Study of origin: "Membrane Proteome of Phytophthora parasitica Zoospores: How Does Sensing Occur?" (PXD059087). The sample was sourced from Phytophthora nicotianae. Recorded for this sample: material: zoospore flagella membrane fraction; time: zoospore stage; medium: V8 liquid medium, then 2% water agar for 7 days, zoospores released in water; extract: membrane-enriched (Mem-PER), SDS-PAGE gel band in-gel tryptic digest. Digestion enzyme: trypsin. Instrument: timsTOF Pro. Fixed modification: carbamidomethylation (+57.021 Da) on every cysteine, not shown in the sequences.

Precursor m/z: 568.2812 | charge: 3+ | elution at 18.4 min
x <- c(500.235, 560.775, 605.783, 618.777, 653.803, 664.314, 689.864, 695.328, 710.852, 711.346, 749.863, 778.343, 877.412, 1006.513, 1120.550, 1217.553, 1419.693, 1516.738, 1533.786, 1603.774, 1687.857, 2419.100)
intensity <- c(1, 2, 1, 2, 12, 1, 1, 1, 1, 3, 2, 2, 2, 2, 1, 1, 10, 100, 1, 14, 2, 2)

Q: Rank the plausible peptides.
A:
  VSPLADDKVNELCDK, 99%

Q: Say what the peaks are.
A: {"y6": 778.343, "y7 +V": 877.412, "y9 +DK": 1120.550, "y9^2": 560.775, "y11^2 +AD": 653.803, "y12 +L": 1419.693, "y13 +P": 1516.738, "y14 +S": 1603.774, "y10-18": 1217.553, "y13-18^2": 749.863}

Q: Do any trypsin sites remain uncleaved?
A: 1, located after K8.

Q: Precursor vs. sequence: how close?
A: theoretical_mz=568.2821; error=-1.5 ppm.

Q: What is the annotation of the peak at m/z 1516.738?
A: For m/z 1516.738, the assignment is y13: the last 13 residues (PLADDKVNELCDK), charge 1+.

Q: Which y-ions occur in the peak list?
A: y6, y7, y9, y11, y12, y13 and y14.